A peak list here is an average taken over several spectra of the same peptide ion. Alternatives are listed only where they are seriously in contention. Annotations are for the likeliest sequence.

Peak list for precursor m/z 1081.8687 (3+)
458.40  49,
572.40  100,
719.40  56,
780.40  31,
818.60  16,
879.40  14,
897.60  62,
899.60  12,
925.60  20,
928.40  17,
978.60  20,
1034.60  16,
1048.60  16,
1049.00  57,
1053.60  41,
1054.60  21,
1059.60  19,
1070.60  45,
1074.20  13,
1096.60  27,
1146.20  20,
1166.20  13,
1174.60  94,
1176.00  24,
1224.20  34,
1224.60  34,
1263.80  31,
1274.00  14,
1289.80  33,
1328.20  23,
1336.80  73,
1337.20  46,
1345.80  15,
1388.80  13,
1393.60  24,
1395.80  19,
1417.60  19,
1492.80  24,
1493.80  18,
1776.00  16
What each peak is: y4 = 458.40, y5 = 572.40, y6 = 719.40, b9-H2O = 780.40, y7 = 818.60, b10 = 897.60, b19++ = 928.40, b21++ = 1034.60, y9 = 1048.60, b12 = 1053.60, b12 isotope = 1054.60, y11 = 1289.80, b26++ = 1336.80, y12 = 1388.80, b27++ = 1393.60, b15 = 1395.80, y27++ = 1417.60, b16-NH3 = 1492.80, b16-NH3 isotope = 1493.80
Putative IDs:
1. Q(-17.03)IDAGSGSVVGVNDLNQAFVLQDDVFNPVSR, 90%
Modifications: cyclisation to pyroglutamate on Q1
Molecular formula: C141H219N39O49
Share of listed intensity explained: 52%

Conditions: The analysed material came from Danio rerio. How were the ions fragmented? By CID. Fragments were measured at unit resolution, so match them within 0.5 m/z.